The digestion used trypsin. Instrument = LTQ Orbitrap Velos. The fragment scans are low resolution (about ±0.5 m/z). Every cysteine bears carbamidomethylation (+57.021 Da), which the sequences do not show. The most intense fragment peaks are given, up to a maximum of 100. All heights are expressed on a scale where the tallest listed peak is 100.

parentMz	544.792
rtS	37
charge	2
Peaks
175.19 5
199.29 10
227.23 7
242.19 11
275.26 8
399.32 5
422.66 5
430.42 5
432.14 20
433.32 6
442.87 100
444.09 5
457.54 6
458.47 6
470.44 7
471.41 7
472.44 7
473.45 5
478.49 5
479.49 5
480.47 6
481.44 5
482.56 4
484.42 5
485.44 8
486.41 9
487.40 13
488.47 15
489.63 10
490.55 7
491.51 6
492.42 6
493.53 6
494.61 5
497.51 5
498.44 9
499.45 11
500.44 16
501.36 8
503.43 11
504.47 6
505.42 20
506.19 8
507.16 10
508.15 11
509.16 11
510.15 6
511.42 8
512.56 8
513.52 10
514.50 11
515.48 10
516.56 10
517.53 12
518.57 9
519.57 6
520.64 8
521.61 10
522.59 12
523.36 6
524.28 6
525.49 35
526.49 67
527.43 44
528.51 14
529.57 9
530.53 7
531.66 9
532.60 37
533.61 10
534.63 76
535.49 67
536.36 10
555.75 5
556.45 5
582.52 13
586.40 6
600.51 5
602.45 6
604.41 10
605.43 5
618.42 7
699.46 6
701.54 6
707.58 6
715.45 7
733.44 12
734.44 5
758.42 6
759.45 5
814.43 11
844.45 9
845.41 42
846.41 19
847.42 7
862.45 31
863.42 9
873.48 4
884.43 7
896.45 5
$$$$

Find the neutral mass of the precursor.
With 1.00728 as the proton mass, (m/z − 1.00728) × 2 = 1087.569 Da.

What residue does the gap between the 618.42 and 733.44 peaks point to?
Observed difference: 115.02. Matching residue: aspartate (D). Residue mass: 115.03.

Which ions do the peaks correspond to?
a2 199.29, b2 227.23, y2 275.26, b4 471.41, y4 505.42, y5 618.42, b6 699.46, y6-18 715.45, y6 733.44, y6 13C 734.44, b7 814.43, y7-18 844.45, y7 862.45, y7 13C 863.42

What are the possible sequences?
LLEDLDDKK (very high)

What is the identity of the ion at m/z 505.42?
m/z 505.42 is labelled y4, which refers to the last 4 residues (DDKK), charge 1+.

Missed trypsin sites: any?
The peptide has 1, after K8.

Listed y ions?
y2, y4, y5, y6 and y7.